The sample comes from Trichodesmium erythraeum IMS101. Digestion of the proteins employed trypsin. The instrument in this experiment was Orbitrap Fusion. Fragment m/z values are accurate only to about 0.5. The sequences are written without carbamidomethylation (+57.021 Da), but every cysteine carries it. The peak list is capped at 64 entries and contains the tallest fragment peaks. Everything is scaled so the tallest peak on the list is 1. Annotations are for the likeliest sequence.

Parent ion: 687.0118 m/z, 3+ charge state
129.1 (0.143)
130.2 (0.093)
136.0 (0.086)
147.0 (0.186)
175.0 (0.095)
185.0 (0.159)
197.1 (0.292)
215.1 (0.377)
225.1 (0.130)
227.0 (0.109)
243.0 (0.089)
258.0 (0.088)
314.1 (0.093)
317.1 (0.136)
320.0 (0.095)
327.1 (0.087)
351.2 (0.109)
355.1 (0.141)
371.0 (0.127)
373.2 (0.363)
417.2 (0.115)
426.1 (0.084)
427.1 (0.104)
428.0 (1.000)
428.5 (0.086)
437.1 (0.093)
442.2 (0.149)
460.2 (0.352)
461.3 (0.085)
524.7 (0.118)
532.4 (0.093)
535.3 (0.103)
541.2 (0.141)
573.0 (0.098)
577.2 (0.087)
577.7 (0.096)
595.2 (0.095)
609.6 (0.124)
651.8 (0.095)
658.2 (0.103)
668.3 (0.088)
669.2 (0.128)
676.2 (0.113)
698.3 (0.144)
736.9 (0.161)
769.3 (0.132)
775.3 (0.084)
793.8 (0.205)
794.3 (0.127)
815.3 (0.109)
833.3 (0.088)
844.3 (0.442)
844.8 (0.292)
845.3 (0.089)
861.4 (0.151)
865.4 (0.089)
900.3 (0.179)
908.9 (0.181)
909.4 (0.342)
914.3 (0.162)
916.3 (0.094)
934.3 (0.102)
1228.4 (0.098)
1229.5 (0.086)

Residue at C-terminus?
Residue: lysine (K).

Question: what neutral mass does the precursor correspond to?
Subtract 1.00728 from the m/z and multiply the result by 3: 2058.014 Da.

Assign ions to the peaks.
[(129.1, "y1-H2O"), (147.0, "y1"), (215.1, "a2"), (225.1, "b2-H2O"), (243.0, "b2"), (258.0, "y2-H2O"), (373.2, "y3"), (442.2, "y4-H2O"), (460.2, "y4"), (461.3, "y4 iso1"), (595.2, "y10²⁺"), (651.8, "y11²⁺"), (658.2, "y6-H2O or a6"), (668.3, "b6-H2O"), (669.2, "b6-NH3"), (676.2, "y6"), (736.9, "y13²⁺"), (793.8, "y14²⁺"), (844.8, "y15²⁺"), (909.4, "y16²⁺"), (916.3, "y8-H2O"), (934.3, "y8")]

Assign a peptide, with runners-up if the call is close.
1. ELETNVALRVEETDSPEK | almost certain, 99%

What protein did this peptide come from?
Large ribosomal subunit assembly factor BipA (bipA, Q10WE5), residues 338 to 355.